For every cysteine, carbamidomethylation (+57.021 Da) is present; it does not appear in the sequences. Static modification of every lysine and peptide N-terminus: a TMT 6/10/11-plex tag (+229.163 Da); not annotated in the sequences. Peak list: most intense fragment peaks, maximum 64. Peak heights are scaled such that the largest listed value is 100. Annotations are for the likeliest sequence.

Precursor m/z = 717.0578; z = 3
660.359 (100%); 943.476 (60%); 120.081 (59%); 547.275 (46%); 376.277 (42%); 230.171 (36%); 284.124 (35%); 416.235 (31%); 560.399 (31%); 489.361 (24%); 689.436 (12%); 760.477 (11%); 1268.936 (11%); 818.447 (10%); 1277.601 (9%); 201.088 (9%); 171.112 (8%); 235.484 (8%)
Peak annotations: y1 +K (376.28), y2 +L (489.36), y3 +A (560.40), y4 +E (689.44), y5 +A (760.48), b2 +AD (416.24), b3 +M (547.28), b4 +L (660.36), b7 +PAD (943.48), internal-GI (171.11), internal-AE (201.09), internal-PAD (284.12), F immonium (120.08), intact tag (230.17)
Call: ADMLPADFEGIAEALK - high, 99%
Mass error: -1.2 ppm
Bonds covered: 9 of 15
Protein: NADPH:adrenodoxin oxidoreductase, mitochondrial (fdxr, E7FB58)
Protein's organism: Danio rerio
Neutral mass: 2148.152 Da
Residues the ladder does not order: A1-D2, P5-D7, F8-I11

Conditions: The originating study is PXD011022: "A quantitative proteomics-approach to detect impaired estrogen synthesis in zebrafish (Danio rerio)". The biological source of the sample is Danio rerio. The sample: material: liver; time: 21 days exposure. enzyme=trypsin. Instrument: Q Exactive.